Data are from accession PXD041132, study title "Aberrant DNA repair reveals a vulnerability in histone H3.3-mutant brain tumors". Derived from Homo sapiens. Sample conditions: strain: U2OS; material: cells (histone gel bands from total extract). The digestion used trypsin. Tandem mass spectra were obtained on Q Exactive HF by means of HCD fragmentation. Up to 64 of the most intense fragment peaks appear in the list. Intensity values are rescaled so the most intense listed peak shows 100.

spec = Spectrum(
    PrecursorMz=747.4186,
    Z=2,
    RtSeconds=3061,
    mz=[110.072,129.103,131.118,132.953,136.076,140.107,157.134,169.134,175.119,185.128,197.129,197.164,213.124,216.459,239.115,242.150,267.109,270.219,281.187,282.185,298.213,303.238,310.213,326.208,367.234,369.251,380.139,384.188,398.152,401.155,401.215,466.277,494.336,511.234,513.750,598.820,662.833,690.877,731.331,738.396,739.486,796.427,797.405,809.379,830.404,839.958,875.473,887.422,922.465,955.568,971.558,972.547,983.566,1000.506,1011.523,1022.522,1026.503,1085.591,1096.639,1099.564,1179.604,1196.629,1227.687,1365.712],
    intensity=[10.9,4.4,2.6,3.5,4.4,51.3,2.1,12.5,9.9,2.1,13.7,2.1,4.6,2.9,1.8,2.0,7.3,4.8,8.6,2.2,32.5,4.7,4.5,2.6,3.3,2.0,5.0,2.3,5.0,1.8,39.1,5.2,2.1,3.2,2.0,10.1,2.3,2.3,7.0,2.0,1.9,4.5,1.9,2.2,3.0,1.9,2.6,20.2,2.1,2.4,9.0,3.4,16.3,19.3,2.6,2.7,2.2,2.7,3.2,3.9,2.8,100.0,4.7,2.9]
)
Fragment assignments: 175.119 [y(1) +R] | 401.215 [y(3) +PE] | 731.331 [y(6) +NTD] | 830.404 [y(7) +V] | 887.422 [y(8) +G] | 1000.506 [y(9) +I] | 1099.564 [y(10) +V] | 1196.629 [y(11) +P] | 598.820 [y(11)^2] | 690.877 [y(12)^2 +K(prop)] | 298.213 [b(2) +LK(prop)] | 494.336 [b(4) +PV] | 384.188 [y(3)-17] | 1179.604 [y(11)-17] | 281.187 [b(2)-17] | 270.219 [a(2)] | 169.134 [int(PV-28)] | 197.129 [int(PV)] | 310.213 [int(PVI)] | 367.234 [int(PVIG)] | 369.251 [int(VIGV)]
Candidate sequences:
#1 LK(prop)PVIGVNTDPER (prob. 0.90)
Modifications: propionylation on K2
Mass error: -1.5 ppm
Matched intensity: 59%
From protein: NAD kinase 2, mitochondrial (NADK2, Q4G0N4)
Residues: 175-187
Protein's organism: Homo sapiens
Residues the ladder does not order: N8-D10, P11-E12